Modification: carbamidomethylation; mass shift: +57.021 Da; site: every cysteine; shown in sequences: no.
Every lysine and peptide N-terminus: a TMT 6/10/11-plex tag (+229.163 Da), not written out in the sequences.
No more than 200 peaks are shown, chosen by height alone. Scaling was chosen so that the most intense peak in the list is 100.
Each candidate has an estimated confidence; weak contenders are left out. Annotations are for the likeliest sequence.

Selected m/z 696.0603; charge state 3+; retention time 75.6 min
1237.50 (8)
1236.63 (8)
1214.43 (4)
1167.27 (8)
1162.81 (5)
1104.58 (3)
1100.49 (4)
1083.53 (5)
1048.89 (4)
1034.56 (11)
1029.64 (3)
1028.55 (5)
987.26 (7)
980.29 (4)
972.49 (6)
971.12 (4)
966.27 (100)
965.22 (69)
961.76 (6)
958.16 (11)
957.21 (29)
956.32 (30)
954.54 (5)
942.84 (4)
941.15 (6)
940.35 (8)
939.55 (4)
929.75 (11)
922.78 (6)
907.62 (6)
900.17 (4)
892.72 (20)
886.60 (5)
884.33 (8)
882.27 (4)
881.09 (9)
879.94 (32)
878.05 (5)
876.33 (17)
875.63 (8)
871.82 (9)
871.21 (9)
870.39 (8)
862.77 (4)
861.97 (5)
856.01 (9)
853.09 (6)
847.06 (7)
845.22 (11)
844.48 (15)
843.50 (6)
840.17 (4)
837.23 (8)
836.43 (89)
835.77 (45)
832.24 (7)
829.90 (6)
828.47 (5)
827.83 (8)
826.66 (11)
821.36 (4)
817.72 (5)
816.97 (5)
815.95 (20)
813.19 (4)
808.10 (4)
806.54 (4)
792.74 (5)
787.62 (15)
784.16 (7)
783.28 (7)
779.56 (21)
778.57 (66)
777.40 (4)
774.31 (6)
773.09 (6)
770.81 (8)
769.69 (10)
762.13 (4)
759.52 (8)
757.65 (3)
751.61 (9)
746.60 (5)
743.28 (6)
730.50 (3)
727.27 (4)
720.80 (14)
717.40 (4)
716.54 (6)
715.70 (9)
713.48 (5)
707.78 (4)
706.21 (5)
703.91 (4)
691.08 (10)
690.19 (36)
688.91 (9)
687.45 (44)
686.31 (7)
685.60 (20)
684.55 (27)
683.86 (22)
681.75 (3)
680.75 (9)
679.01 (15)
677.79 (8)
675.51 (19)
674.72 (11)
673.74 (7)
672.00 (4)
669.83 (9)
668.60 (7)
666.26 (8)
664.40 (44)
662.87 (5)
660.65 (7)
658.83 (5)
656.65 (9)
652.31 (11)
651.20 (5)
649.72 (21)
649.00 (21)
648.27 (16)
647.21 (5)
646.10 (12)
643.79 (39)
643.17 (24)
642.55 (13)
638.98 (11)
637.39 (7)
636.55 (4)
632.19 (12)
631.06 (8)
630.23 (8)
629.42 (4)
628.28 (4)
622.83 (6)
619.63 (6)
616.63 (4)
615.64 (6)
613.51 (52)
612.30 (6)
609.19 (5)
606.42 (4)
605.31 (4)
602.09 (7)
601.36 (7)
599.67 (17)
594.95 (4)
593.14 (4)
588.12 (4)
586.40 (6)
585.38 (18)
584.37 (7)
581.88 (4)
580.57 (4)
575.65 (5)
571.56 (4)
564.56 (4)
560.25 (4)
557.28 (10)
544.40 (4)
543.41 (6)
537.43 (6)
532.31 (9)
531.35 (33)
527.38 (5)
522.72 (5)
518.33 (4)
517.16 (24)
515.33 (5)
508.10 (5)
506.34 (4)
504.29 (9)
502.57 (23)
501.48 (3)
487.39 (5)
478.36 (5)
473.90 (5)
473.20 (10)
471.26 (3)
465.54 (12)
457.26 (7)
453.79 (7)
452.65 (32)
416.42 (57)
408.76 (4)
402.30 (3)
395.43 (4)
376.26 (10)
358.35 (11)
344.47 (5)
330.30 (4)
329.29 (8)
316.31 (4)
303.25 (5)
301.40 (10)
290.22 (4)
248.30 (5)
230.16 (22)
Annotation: y2+ +QR 303.25 | y3+ +L 416.42 | y4+ +D 531.35 | y6++ +KD 502.57 | y10++ 751.61 | y12++ +QQ 879.94 | b1+ +V 329.29 | b2+ +Q 457.26 | b3+ +Q 585.38 | b6+ +LQQ 954.54 | b7+ +E 1083.53 | b8++ +K 720.80 | b9++ +D 778.57 | b10++ +D 836.43 | b11++ +L 892.72 | a3+ 557.28 | precursor-H2O+++ 690.19 | y4+ 13C 532.31 | b3+ 13C 586.40
Top candidate: VQQLQQEKDDLQR [0.99]
Mods: only the fixed ones | Calculated mass: 2085.1584 Da | Error: +0.3 ppm | Backbone bonds with an ion: 9 of 12 | Species: Paratrimastix pyriformis | Observed mass: 2085.159 Da | Stretches of unproven order: L4-Q6, Q12-R13

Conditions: Sample organism: Paratrimastix pyriformis. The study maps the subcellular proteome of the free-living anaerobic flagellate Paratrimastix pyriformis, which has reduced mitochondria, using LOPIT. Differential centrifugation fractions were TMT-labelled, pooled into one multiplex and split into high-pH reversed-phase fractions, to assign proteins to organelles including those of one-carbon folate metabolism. Sample conditions: material: cells; tmt channels: differential centrifugation subcellular fractions (LOPIT). Enzyme: trypsin. Acquired on Orbitrap Fusion with CID. Low-resolution MS/MS; allow 0.5 m/z on fragment masses.